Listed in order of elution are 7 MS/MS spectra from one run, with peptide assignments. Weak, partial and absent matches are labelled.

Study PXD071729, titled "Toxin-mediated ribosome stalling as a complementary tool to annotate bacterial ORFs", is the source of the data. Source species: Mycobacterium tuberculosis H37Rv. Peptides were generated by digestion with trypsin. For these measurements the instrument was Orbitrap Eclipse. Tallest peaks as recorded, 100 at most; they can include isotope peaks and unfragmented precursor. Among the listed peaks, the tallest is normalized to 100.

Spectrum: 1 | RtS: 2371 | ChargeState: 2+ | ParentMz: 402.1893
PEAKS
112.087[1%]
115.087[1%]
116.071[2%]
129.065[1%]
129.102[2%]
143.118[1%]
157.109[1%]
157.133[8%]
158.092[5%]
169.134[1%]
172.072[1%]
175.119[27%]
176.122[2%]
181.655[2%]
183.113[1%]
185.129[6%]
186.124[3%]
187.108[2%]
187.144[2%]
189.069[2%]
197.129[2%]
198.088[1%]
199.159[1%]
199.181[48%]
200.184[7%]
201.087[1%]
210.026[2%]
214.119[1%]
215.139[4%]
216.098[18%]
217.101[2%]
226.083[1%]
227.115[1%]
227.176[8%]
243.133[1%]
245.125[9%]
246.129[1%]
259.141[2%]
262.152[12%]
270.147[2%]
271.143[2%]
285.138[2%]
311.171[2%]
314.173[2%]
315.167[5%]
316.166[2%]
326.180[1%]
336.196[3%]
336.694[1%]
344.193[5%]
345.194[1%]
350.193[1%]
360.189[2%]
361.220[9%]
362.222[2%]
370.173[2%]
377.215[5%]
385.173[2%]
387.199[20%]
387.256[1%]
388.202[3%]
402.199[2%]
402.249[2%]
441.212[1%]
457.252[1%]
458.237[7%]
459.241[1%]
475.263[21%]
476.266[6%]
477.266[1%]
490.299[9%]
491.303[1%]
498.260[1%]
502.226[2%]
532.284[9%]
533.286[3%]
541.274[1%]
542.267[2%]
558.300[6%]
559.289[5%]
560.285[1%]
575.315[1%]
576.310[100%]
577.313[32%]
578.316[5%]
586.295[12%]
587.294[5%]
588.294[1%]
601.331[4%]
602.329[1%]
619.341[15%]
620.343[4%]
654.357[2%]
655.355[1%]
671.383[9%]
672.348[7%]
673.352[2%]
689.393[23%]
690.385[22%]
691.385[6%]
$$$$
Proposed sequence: MGLDPDR
How sure: high, 90%
Could also be: nothing close
Cleavages seen: 4 of 6
Measured neutral mass: 802.364 Da
Labelled peaks:
112.087 imm R-NH3
157.109 y1-H2O
158.092 y1-NH3
175.119 y1
176.122 y1 isotope
189.069 b2
370.173 y3-NH3
387.199 y3
388.202 y3 isotope
502.226 y4
Likely also present: LAELTTR, charge 2, m/z 402.23; its peaks: b2 185.129, b3 314.173, y3 377.215, y4 490.299, y5 619.341

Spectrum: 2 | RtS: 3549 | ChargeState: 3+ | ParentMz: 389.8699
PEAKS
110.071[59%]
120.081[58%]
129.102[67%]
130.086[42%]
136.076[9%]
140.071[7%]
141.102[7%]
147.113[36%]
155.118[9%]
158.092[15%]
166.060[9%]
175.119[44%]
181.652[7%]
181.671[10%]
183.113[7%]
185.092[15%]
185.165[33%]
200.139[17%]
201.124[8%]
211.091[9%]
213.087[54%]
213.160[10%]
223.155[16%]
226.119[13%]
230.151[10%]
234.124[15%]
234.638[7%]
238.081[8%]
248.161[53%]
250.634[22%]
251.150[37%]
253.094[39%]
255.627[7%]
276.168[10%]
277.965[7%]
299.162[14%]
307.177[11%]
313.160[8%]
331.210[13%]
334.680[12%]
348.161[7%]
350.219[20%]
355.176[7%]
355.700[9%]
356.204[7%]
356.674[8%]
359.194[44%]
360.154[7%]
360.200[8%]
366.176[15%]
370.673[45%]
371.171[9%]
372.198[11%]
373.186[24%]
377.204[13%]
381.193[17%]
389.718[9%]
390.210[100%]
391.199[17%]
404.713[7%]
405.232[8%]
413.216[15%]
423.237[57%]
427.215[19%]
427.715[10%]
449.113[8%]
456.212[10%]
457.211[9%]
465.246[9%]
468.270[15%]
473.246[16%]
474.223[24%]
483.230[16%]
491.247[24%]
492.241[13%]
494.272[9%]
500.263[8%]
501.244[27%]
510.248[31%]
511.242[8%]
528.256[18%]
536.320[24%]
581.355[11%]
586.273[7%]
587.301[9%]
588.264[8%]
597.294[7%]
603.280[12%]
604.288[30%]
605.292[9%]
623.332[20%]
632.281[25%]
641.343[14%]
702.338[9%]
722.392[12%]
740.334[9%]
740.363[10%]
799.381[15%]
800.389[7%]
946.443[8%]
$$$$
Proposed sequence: DRGATMIFTR
How sure: very high, 99%
Could also be: nothing close
Cleavages seen: 5 of 9
Measured neutral mass: 1166.588 Da
Labelled peaks:
120.081 imm F
158.092 y1-NH3
175.119 y1
276.168 y2
373.186 b7²⁺
423.237 y3
473.246 a5
483.230 b5-H2O
501.244 b5
536.320 y4
604.288 a6
605.292 a6 isotope
632.281 b6
Likely also present: VLHDKFPDLNETK, charge 4, m/z 389.71; its peaks: y1 147.113, b2 213.160, y2 248.161, b3 350.219, y3 377.204, b4 465.246, y4 491.247

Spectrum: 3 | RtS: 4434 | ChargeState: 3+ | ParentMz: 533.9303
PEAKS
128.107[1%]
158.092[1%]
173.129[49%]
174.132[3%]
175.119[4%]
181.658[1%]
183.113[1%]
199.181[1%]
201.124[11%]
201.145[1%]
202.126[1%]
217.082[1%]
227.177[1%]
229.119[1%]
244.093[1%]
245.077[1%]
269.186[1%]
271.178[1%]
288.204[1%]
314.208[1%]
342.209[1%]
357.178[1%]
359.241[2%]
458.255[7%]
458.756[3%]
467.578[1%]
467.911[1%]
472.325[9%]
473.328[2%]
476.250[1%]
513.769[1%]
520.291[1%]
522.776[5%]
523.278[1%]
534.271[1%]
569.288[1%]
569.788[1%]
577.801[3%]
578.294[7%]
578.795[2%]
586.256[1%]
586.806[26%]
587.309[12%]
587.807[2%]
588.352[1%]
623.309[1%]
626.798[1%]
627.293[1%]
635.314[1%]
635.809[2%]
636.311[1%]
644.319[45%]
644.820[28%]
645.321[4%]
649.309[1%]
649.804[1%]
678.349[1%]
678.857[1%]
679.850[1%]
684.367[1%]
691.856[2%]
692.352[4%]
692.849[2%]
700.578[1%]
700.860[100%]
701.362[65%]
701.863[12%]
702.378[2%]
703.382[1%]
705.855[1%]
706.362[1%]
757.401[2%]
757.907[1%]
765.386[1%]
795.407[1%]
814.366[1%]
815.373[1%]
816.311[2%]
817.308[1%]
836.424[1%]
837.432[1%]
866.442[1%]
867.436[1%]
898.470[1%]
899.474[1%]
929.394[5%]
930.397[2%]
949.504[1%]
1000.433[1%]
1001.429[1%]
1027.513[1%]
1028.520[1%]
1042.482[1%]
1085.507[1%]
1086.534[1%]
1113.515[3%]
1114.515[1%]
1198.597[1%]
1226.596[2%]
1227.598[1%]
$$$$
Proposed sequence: DEAPTHIAAAFDVSR
How sure: low, 60%
Could also be: nothing close
Measured neutral mass: 1598.769 Da
Labelled peaks:
158.092 y1-NH3
175.119 y1
217.082 a2
245.077 b2
476.250 y4
623.309 y5
678.349 y13²⁺
678.857 y13²⁺ isotope
765.386 y7
836.424 y8
837.432 y8 isotope
949.504 y9
Likely also present: SLLDQEGRDDLALR, charge 3, m/z 534.28; its peaks: b2 201.124, y2 288.204, b3 314.208, y3 359.241, y4 472.325, y6 702.378

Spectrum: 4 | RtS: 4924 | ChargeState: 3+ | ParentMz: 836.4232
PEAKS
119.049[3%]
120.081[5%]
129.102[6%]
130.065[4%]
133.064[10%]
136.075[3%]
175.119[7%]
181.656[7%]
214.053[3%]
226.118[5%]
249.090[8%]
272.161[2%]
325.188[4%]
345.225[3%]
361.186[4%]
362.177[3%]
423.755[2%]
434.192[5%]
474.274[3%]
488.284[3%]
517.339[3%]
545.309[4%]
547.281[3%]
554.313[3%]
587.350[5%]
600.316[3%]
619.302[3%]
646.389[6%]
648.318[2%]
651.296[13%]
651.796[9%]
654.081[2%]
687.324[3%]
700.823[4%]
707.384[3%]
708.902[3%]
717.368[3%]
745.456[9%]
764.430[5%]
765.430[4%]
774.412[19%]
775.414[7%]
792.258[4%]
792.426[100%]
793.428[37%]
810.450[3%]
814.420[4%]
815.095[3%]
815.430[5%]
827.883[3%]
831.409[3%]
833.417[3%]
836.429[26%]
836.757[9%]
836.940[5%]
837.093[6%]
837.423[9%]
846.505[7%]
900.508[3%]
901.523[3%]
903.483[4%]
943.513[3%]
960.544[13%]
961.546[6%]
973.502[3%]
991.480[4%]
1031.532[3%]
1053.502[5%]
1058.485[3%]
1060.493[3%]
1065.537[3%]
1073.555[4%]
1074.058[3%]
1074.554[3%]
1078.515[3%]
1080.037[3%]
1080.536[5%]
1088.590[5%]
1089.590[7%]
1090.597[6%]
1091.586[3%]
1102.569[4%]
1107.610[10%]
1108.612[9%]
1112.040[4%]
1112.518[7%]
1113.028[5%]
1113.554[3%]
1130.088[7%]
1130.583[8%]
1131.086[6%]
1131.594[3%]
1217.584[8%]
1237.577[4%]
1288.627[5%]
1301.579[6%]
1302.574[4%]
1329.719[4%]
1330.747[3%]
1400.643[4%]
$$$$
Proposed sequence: TM(+15.99)IQARPEDAGDVFNTVETIKR
How sure: very high, 99%
Could also be: nothing close
Cleavages seen: 13 of 21
Measured neutral mass: 2506.248 Da
Labelled peaks:
120.081 imm F
175.119 y1
249.090 b2
361.186 internal-VFN
362.177 b3
423.755 y7²⁺
517.339 y4
545.309 y9-H2O²⁺
554.313 y9²⁺
646.389 y5
651.296 b12²⁺
651.796 b12²⁺ isotope
700.823 b13²⁺
717.368 b6
745.456 y6
814.420 b7
815.095 p-CH4SO³⁺
815.430 p-CH4SO³⁺ isotope
846.505 y7
943.513 y8-NH3
960.544 y8
961.546 y8 isotope
1058.485 b9
1065.537 b10-CH4SO
1073.555 y19²⁺
1074.058 y19²⁺ isotope
1074.554 y19²⁺ 2nd isotope
1089.590 y9-H2O
1090.597 y9-H2O isotope
1107.610 y9
1108.612 y9 isotope
1112.518 b10-NH3
1130.088 y20²⁺
1130.583 y20²⁺ isotope
1131.086 y20²⁺ 2nd isotope
1131.594 y20²⁺ 3rd isotope
1237.577 b12-CH4SO
1301.579 b12
1302.574 b12 isotope
1400.643 b13

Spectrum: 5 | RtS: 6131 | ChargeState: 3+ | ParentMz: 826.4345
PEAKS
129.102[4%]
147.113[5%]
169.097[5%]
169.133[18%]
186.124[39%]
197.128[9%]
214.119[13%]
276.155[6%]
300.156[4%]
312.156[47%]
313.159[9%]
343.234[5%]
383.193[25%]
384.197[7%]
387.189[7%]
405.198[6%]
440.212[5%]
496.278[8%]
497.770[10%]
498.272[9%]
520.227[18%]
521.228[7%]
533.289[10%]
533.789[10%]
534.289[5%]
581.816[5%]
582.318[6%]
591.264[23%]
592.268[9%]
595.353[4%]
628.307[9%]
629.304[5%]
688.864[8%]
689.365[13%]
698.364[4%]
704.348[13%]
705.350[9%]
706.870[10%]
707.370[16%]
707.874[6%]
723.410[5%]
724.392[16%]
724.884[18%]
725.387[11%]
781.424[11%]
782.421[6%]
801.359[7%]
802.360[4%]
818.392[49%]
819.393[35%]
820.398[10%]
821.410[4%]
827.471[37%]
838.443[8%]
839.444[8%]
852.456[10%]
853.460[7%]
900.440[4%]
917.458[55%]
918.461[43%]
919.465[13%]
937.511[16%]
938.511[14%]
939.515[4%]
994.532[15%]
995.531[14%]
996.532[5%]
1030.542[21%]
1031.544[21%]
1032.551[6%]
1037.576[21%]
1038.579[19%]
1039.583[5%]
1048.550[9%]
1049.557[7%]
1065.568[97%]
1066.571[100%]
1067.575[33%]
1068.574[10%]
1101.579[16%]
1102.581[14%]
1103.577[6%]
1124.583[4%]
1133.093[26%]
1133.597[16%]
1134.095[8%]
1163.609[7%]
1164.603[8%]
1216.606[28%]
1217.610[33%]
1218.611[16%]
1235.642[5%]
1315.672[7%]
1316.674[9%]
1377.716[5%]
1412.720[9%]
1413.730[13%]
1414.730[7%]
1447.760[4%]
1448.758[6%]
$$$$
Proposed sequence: NVEERPIVGAPVDALVNLADEEK
How sure: very high, 99%
Could also be: nothing close
Cleavages seen: 18 of 22
Measured neutral mass: 2476.282 Da
Labelled peaks:
129.102 y1-H2O
147.113 y1
169.097 internal-AP
169.133 internal-PV-CO
186.124 a2
197.128 internal-PV
214.119 b2
276.155 y2
300.156 internal-DAL
312.156 internal-PVD
313.159 internal-PVD isotope
383.193 internal-APVD
384.197 internal-APVD isotope
387.189 y3-H2O
405.198 y3
496.278 internal-PVDAL
497.770 b9²⁺
498.272 b9²⁺ isotope
520.227 y4
521.228 y4 isotope
533.289 b10²⁺
533.789 b10²⁺ isotope
534.289 b10²⁺ 2nd isotope
581.816 b11²⁺
582.318 b11²⁺ isotope
591.264 y5
592.268 y5 isotope
628.307 b5
688.864 b13²⁺
689.365 b13²⁺ isotope
704.348 y6
705.350 y6 isotope
706.870 y13²⁺
707.370 y13²⁺ isotope
707.874 y13²⁺ 2nd isotope
801.359 y7-NH3
802.360 y7-NH3 isotope
818.392 y7
819.393 y7 isotope
820.398 y7 2nd isotope
838.443 b7
839.444 b7 isotope
900.440 y8-NH3
917.458 y8
918.461 y8 isotope
919.465 y8 2nd isotope
937.511 b8
938.511 b8 isotope
939.515 b8 2nd isotope
994.532 b9
995.531 b9 isotope
996.532 b9 2nd isotope
1030.542 y9
1031.544 y9 isotope
1032.551 y9 2nd isotope
1037.576 a10
1038.579 a10 isotope
1039.583 a10 2nd isotope
1048.550 b10-NH3
1049.557 b10-NH3 isotope
1065.568 b10
1066.571 b10 isotope
1067.575 b10 2nd isotope
1068.574 b10 3rd isotope
1101.579 y10
1102.581 y10 isotope
1103.577 y10 2nd isotope
1216.606 y11
1217.610 y11 isotope
1218.611 y11 2nd isotope
1315.672 y12
1316.674 y12 isotope
1412.720 y13
1413.730 y13 isotope
1414.730 y13 2nd isotope
1447.760 b14
1448.758 b14 isotope

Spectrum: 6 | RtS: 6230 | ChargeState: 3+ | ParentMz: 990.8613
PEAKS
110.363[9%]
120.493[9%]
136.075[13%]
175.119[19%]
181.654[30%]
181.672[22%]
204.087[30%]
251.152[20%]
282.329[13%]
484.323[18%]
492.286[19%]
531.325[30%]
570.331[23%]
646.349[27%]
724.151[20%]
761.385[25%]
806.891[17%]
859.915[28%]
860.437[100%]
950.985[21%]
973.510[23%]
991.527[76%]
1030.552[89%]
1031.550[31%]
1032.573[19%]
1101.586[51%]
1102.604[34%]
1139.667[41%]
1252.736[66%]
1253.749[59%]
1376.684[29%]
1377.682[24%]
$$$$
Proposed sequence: LHPLPPQTVVGIPSSAGSMAGLVDDATLAR
How sure: high, 90%
Could also be: nothing close
Cleavages seen: 12 of 29
Measured neutral mass: 2969.562 Da
Labelled peaks:
175.119 y1
251.152 b2
492.286 b9²⁺
531.325 y5
570.331 b11²⁺
646.349 y6
761.385 y7
859.915 y18²⁺
860.437 y8
1030.552 y10
1031.550 y10 isotope
1101.586 y11
1139.667 b11
1252.736 b12
1253.749 b12 isotope
1376.684 y14
1377.682 y14 isotope

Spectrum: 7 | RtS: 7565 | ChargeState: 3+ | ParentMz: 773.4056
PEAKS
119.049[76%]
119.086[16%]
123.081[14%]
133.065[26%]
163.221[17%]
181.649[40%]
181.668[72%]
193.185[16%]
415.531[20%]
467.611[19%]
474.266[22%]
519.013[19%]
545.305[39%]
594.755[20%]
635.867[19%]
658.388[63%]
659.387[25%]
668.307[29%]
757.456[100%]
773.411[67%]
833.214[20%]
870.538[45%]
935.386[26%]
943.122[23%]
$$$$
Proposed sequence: VAWM(+15.99)SESQLASEILVIADLAR
How sure: high, 90%
Could also be: nothing close
Cleavages seen: 7 of 20
Measured neutral mass: 2317.195 Da
Labelled peaks:
474.266 y4
545.305 y5
635.867 y12²⁺
658.388 y6
659.387 y6 isotope
757.456 y7
773.411 p³⁺
870.538 y8
935.386 b8